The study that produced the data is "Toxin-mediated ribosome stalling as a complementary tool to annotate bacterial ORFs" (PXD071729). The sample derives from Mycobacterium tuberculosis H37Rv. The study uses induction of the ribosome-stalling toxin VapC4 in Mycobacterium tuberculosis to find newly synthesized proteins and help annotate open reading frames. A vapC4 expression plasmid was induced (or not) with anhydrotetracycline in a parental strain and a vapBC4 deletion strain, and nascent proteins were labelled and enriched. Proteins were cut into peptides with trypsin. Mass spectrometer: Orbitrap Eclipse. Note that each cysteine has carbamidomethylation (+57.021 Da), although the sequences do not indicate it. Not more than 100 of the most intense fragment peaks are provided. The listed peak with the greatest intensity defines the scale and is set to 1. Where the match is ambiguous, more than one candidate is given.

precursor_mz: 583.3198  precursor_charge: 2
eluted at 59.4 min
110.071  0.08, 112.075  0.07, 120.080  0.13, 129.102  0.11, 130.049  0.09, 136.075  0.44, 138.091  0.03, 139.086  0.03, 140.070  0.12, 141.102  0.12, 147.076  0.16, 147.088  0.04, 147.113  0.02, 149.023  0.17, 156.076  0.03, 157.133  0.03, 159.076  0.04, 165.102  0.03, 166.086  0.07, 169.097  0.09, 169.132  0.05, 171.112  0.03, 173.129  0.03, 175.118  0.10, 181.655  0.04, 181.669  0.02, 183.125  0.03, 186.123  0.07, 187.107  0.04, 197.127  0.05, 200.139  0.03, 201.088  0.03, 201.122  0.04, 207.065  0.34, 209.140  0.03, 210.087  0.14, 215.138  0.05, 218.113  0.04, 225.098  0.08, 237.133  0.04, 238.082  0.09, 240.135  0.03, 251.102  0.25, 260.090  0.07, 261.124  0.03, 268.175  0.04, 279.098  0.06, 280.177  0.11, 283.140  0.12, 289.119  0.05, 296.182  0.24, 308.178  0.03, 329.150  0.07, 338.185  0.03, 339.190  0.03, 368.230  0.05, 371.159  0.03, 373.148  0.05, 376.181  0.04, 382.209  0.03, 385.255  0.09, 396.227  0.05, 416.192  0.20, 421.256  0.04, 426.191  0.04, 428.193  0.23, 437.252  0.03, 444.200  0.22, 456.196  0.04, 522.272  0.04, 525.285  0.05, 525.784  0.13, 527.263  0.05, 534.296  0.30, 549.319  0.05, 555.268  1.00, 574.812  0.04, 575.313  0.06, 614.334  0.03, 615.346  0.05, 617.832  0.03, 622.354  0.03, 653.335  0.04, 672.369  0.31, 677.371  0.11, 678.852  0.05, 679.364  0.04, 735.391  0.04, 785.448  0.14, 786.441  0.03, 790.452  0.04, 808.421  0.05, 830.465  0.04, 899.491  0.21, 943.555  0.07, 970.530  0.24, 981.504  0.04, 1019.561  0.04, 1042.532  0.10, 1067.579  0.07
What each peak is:
- 147.076: y1 +Q
- 218.113: y2 +A
- 376.181: y4 +TG
- 237.133: b2 +HV
- 421.256: b4 +AL
- 549.319: b5 +Q
- 677.371: b6 +Q
- 339.190: b6^2
- 790.452: b7 +L
- 1019.561: b10 +TGA
- 130.049: y1-NH3
- 201.088: y2-NH3
- 437.252: b8-H2O^2
- 209.140: a2
- 280.177: a3
- 574.812: prec-NH3^2
- 110.071: imm H
- 575.313: prec-NH3^2 isotope
Possible peptides:
1. HVALQQLTGAQ (prob. 0.75)
Observed mass: 1164.625 Da